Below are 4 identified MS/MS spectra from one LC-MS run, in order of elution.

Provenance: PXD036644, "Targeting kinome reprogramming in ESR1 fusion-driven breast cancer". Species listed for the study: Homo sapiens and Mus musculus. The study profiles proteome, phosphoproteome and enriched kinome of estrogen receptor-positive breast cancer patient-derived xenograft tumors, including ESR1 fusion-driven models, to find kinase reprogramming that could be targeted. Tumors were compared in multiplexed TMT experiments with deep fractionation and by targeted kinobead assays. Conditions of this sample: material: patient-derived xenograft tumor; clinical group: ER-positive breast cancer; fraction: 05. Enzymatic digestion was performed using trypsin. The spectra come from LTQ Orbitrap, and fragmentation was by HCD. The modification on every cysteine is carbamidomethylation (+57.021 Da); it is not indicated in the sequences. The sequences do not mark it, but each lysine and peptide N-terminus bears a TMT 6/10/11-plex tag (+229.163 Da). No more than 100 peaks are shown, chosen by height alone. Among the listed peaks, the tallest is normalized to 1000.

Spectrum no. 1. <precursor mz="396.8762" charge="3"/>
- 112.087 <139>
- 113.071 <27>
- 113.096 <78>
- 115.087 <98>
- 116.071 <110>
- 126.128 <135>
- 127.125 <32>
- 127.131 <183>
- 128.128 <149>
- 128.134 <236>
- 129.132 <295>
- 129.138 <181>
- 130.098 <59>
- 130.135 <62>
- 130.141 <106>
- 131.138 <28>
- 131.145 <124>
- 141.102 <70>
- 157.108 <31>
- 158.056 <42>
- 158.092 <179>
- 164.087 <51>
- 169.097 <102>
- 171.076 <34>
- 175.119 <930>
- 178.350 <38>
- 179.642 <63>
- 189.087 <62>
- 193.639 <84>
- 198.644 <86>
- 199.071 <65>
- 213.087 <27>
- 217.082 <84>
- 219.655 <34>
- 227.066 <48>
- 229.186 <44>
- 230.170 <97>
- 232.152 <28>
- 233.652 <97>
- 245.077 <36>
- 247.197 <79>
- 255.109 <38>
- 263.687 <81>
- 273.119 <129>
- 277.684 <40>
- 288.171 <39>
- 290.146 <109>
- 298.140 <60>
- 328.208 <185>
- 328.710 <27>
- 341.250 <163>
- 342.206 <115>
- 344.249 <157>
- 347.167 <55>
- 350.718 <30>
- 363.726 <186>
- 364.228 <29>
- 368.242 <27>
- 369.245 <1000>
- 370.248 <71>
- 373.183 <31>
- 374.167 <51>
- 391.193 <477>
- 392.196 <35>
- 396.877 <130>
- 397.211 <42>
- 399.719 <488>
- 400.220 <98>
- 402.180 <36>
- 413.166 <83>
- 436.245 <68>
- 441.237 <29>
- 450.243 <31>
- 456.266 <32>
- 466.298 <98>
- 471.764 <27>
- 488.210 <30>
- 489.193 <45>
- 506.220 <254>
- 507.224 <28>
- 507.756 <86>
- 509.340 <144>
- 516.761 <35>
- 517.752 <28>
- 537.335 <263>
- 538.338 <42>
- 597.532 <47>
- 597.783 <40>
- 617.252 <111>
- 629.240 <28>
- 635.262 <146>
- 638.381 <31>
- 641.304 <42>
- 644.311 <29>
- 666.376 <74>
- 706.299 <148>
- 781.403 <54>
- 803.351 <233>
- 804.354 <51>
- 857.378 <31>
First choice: RPAEDTDR
ID confidence: 0.99
Modifications: only the fixed ones; Matched intensity: 67%; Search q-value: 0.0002; Measured neutral mass: 1187.607 Da; Order taken from the database: none
Fragment assignments: imm. R-NH3 112.087, reporter 126.128, reporter 127.125, reporter 127.131, reporter 128.128, reporter 128.134, reporter 129.132, reporter 129.138, reporter 130.135, reporter 130.141, reporter 131.138, reporter 131.145, internal PA-CO 141.102, y1-H2O 157.108, y1-NH3 158.092, internal PA 169.097, y1 175.119, internal DT-CO 189.087, b1^2+ 193.639, internal DT-H2O 199.071, internal DT 217.082, internal ED-H2O 227.066, intact tag 230.170, b2-NH3^2+ 233.652, internal ED 245.077, y2-NH3 273.119, b3^2+ 277.684, y2 290.146, internal PAE 298.140, b4^2+ 342.206, y3-H2O 373.183, y3-NH3 374.167, y3 391.193, y3 M+1 392.196, parent^3+ 396.877, parent^3+ M+1 397.211, b5^2+ 399.719, b5^2+ M+1 400.220, y7^2+ 402.180, internal PAED 413.166, b6-H2O^2+ 441.237, b6^2+ 450.243, b2-NH3 466.298, y4-H2O 488.210, y4-NH3 489.193, y4 506.220, y4 M+1 507.224, b7^2+ 507.756, b3-NH3 537.335, b3-NH3 M+1 538.338, y5-H2O 617.252, internal PAEDTD 629.240, y5 635.262, b4-NH3 666.376, y6 706.299, b5-NH3 781.403, y7 803.351, y7 M+1 804.354

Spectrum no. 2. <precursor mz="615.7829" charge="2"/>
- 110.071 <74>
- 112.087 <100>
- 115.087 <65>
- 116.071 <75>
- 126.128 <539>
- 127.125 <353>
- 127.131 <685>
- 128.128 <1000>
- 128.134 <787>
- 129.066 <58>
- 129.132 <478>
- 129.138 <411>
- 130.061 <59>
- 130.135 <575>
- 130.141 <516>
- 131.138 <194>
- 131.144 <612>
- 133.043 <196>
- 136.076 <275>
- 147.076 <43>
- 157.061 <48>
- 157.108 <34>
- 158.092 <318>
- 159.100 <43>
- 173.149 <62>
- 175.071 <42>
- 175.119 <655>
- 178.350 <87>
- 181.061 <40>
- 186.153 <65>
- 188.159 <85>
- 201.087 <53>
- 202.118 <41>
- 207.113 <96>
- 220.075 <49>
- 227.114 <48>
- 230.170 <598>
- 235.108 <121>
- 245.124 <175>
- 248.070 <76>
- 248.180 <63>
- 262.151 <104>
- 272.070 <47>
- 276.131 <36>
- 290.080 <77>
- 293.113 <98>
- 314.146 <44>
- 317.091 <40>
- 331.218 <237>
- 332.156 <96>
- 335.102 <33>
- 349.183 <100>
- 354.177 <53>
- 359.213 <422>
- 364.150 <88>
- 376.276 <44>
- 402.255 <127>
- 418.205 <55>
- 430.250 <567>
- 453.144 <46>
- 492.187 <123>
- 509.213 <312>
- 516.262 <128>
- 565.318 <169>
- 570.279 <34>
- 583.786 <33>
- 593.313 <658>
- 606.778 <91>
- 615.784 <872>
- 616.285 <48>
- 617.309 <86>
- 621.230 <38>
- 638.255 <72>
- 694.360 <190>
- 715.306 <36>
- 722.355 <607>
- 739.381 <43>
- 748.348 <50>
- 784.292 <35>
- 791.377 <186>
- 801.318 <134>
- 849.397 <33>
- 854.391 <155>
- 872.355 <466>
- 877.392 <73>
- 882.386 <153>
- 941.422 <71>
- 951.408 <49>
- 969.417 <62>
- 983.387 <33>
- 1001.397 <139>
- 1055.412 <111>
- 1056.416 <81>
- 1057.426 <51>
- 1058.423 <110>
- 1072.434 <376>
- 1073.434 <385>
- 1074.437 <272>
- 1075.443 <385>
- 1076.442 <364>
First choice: EAYECSSR
ID confidence: 0.99
Modifications: only the fixed ones; Matched intensity: 79%; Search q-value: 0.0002; Measured neutral mass: 1229.551 Da; Order taken from the database: none
Fragment assignments: imm. R-NH3 112.087, reporter 126.128, reporter 127.125, reporter 127.131, reporter 128.128, reporter 128.134, reporter 129.132, reporter 129.138, reporter 130.135, reporter 130.141, reporter 131.138, reporter 131.144, imm. C(cam) 133.043, imm. Y 136.076, internal SS-CO 147.076, internal SS-H2O 157.061, y1-H2O 157.108, y1-NH3 158.092, internal SS 175.071, y1 175.119, internal AY-CO 207.113, internal CS-CO 220.075, intact tag 230.170, internal AY 235.108, y2-NH3 245.124, internal CS 248.070, y2 262.151, internal EC-H2O 272.070, internal EC 290.080, internal YE 293.113, internal CSS-H2O 317.091, a1 331.218, y3-NH3 332.156, internal CSS 335.102, y3 349.183, b1 359.213, internal AYE 364.150, a2 402.255, b2 430.250, internal YEC 453.144, y4-NH3 492.187, y4 509.213, a3 565.318, b3 593.313, parent-H2O^2+ 606.778, parent^2+ 615.784, parent^2+ M+1 616.285, y5-NH3 621.230, y5 638.255, a4 694.360, b4 722.355, y6-NH3 784.292, y6 801.318, a5 854.391, y7 872.355, b5 882.386, a6 941.422, b6-H2O 951.408, b6 969.417

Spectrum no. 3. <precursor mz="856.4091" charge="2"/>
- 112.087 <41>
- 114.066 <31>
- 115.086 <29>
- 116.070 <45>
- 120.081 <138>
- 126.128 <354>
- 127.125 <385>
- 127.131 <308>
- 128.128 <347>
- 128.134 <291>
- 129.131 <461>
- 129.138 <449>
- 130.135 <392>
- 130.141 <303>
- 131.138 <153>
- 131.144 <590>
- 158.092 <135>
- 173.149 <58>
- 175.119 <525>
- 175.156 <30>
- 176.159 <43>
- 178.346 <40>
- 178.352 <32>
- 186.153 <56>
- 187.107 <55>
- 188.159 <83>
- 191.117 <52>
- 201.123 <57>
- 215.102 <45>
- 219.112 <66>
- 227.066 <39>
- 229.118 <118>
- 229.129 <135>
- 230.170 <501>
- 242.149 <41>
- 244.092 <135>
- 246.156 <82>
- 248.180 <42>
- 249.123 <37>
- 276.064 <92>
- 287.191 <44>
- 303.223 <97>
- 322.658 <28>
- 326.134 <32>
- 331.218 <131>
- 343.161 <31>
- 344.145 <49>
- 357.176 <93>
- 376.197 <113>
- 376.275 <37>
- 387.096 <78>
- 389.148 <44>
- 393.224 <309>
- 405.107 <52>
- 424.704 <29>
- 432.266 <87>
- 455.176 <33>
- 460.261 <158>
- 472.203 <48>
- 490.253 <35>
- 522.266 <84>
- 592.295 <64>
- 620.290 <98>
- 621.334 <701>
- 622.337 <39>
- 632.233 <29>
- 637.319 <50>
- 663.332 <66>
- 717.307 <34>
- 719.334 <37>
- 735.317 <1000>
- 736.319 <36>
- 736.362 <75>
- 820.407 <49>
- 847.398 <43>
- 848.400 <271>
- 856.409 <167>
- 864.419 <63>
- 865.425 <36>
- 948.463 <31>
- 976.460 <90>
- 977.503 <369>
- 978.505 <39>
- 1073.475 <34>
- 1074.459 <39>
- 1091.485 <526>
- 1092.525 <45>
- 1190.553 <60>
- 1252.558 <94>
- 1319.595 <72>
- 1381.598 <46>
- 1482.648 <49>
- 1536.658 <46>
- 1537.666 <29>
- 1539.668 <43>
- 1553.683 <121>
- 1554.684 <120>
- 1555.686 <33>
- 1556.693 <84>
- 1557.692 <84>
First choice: TECDIQDVEFAR
ID confidence: 0.99
Modifications: only the fixed ones; Matched intensity: 89%; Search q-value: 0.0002; Measured neutral mass: 1710.804 Da; Order taken from the database: none
Fragment assignments: imm. R-NH3 112.087, imm. F 120.081, reporter 126.128, reporter 127.125, reporter 127.131, reporter 128.128, reporter 128.134, reporter 129.131, reporter 129.138, reporter 130.135, reporter 130.141, reporter 131.138, reporter 131.144, y1-NH3 158.092, y1 175.119, internal DV-CO 187.107, internal FA-CO 191.117, internal DI-CO 201.123, internal DV 215.102, internal FA 219.112, internal DI 229.118, y2-NH3 229.129, intact tag 230.170, internal IQ 242.149, internal QD 244.092, y2 246.156, internal CD 276.064, a1 303.223, internal DVE-H2O 326.134, b1 331.218, internal QDV 343.161, internal DVE 344.145, internal DIQ 357.176, y3-NH3 376.197, internal ECD-H2O 387.096, internal CDI 389.148, y3 393.224, internal ECD 405.107, a2 432.266, b2 460.261, internal DIQD 472.203, y4 522.266, a3 592.295, b3 620.290, y5 621.334, y5 M+1 622.337, b4-H2O 717.307, y6-NH3 719.334, b4 735.317, b4 M+1 736.319, y6 736.362, a5 820.407, parent-H2O^2+ 847.398, b5 848.400, parent^2+ 856.409, y7 864.419, y7 M+1 865.425, a6 948.463, b6 976.460, y8 977.503, y8 M+1 978.505, b7-H2O 1073.475, b7-NH3 1074.459, b7 1091.485, y9 1092.525, b8 1190.553, y10 1252.558, b9 1319.595, y11 1381.598

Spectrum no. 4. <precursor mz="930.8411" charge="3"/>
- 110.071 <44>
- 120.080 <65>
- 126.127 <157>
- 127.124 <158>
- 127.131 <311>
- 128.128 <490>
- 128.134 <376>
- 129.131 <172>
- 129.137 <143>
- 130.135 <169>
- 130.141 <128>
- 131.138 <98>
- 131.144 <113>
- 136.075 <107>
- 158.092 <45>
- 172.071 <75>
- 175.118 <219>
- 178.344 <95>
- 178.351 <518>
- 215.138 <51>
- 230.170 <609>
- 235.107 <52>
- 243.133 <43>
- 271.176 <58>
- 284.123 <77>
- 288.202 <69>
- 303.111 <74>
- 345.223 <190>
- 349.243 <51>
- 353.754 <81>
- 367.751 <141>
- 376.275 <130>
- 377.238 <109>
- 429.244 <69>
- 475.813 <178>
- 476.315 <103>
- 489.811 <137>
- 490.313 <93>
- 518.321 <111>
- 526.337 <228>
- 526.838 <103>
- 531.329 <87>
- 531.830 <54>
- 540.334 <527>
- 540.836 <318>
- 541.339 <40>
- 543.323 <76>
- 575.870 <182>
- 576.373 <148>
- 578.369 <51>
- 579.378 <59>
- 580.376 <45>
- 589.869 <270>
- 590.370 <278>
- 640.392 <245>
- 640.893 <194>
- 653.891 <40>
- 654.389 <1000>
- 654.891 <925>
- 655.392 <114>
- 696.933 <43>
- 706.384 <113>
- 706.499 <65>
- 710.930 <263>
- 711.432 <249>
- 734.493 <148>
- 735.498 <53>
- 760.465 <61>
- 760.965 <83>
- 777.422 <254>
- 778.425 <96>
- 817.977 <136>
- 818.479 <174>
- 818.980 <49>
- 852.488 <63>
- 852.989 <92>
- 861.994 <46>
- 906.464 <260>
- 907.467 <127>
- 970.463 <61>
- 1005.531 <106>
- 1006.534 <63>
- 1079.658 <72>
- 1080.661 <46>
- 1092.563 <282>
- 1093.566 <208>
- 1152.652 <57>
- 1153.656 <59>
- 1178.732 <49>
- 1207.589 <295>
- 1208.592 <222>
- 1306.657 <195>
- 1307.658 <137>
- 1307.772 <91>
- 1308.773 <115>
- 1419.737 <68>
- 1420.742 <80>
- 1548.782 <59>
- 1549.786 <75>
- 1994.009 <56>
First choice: FKPFTVEIVDSVEAYATM[Oxidation]LR
ID confidence: 0.99
Modifications: oxidation on M18; Matched intensity: 78%; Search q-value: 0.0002; Measured neutral mass: 2789.501 Da; Order taken from the database: P3-F4, S11-V12, E13-M18
Fragment assignments: imm. F 120.080, reporter 126.127, reporter 127.124, reporter 127.131, reporter 128.128, reporter 128.134, reporter 129.131, reporter 129.137, reporter 130.135, reporter 130.141, reporter 131.138, reporter 131.144, imm. Y 136.075, y1-NH3 158.092, y1 175.118, intact tag 230.170, y2-NH3 271.176, y2 288.202, a1 349.243, b2^2+ 367.751, b1 377.238, b4^2+ 489.811, b4^2+ M+1 490.313, b5-H2O^2+ 531.329, b5-H2O^2+ M+1 531.830, b5^2+ 540.334, b5^2+ M+1 540.836, b5^2+ M+2 541.339, y5-CH4SO 543.323, b6^2+ 589.869, b6^2+ M+1 590.370, b7^2+ 654.389, b7^2+ M+1 654.891, b7^2+ M+2 655.392, y6-CH4SO 706.384, a2 706.499, b8^2+ 710.930, b8^2+ M+1 711.432, b2 734.493, b2 M+1 735.498, b9^2+ 760.465, b9^2+ M+1 760.965, y7-CH4SO 777.422, y7-CH4SO M+1 778.425, b10^2+ 817.977, b10^2+ M+1 818.479, b10^2+ M+2 818.980, b11-H2O^2+ 852.488, b11-NH3^2+ 852.989, y8-CH4SO 906.464, y8-CH4SO M+1 907.467, y8 970.463, y9-CH4SO 1005.531, y9-CH4SO M+1 1006.534, b5 1079.658, b5 M+1 1080.661, y10-CH4SO 1092.563, y10-CH4SO M+1 1093.566, b6 1178.732, y11-CH4SO 1207.589, y11-CH4SO M+1 1208.592, y12-CH4SO 1306.657, y12-CH4SO M+1 1307.658, b7 1307.772, b7 M+1 1308.773, y13-CH4SO 1419.737, y13-CH4SO M+1 1420.742, y14-CH4SO 1548.782, y14-CH4SO M+1 1549.786